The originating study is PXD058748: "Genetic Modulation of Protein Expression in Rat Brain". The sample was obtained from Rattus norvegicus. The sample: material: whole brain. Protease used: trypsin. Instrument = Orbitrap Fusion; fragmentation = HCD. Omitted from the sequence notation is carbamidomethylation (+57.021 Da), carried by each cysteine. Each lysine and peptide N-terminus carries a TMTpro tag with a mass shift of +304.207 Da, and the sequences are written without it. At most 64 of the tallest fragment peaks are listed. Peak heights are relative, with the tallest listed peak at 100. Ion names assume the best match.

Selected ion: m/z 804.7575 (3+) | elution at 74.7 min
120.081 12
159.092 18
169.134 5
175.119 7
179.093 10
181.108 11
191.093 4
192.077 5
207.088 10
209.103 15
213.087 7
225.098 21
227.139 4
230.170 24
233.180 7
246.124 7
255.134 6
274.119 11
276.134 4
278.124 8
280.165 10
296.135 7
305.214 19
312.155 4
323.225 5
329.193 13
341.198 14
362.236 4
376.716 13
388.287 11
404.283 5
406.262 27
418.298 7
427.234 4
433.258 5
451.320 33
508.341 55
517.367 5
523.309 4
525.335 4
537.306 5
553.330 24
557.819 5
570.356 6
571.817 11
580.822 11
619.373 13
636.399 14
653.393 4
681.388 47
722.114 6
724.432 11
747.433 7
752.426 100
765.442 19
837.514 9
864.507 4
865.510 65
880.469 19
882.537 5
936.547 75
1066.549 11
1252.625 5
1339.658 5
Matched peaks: F immonium 120.081, W immonium 159.092, internal AH-CO 181.108, internal HS-H2O 207.088, internal AH 209.103, internal HS 225.098, internal SW-CO 246.124, internal SW 274.119, internal FQ 276.134, internal AHS-H2O 278.124, internal AHS 296.135, whole tag 305.214, b1 406.262, y1 451.320, y2 508.341, a2 525.335, b7^2+ 537.306, b2 553.330, b8-H2O^2+ 571.817, b8^2+ 580.822, y3-NH3 619.373, y3 636.399, a3 653.393, b3 681.388, a4 724.432, y4-H2O 747.433, b4 752.426, y4 765.442, a5 837.514, b5 865.510, y5 880.469, b6 936.547, y6 1066.549, y7 1252.625, y8 1339.658
Rank 1: TFQALAHSWWDEQGK
Certainty: almost certain
PTMs: only the fixed ones
Chemical formula: C99[13C]14H164N24[15N]4O30
Calculated mass: 2411.2519 Da
Intensity explained: 77%
Cleavages seen: 14 of 14
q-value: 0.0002
Measured neutral mass: 2411.251 Da